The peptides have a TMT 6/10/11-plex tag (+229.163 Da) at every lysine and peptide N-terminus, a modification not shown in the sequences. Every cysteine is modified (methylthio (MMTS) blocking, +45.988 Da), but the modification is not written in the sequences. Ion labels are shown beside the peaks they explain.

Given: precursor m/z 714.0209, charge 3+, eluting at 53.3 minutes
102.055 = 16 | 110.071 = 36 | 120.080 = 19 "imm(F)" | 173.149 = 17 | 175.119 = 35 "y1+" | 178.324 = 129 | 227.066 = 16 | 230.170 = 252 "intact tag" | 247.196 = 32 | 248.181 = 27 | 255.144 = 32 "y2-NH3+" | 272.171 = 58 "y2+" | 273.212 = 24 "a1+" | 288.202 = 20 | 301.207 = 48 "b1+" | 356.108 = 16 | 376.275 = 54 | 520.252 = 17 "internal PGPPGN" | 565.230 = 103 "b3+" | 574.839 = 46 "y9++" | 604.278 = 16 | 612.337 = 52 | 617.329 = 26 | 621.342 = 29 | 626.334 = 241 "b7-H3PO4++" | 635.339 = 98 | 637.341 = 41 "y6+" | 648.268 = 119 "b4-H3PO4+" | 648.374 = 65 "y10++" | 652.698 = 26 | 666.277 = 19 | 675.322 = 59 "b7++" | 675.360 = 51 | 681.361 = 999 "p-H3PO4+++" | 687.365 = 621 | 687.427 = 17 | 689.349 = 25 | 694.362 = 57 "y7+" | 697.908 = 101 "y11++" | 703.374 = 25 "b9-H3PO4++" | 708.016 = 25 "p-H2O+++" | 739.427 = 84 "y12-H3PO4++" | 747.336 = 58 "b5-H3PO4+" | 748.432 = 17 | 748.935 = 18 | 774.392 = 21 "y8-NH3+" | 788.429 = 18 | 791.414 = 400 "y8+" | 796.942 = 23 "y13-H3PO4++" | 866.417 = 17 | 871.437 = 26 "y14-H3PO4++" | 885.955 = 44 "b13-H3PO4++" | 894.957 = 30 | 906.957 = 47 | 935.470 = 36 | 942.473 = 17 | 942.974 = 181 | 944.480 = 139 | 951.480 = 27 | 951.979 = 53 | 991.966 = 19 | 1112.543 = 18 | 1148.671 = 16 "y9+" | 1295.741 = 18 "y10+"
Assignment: ACDT(ph)VFKPGPPGNPR, high, 99%
Mods: phosphorylation on T4 | Monoisotopic mass: 2139.0412 Da | Error: -0.2 ppm | Bond coverage: 10 of 14 | Organism: Mus musculus

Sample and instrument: This sample is of Mus musculus origin. Sample conditions: strain: C57BL/6J; material: quadriceps muscle; extract: TiO2 phosphopeptide enrichment (acetyl-lysine flow-through); sex: female; mixed groups: young, aged, aged + Corylin, pooled reference. Proteins were digested with trypsin. These spectra were measured on Orbitrap Fusion Lumos.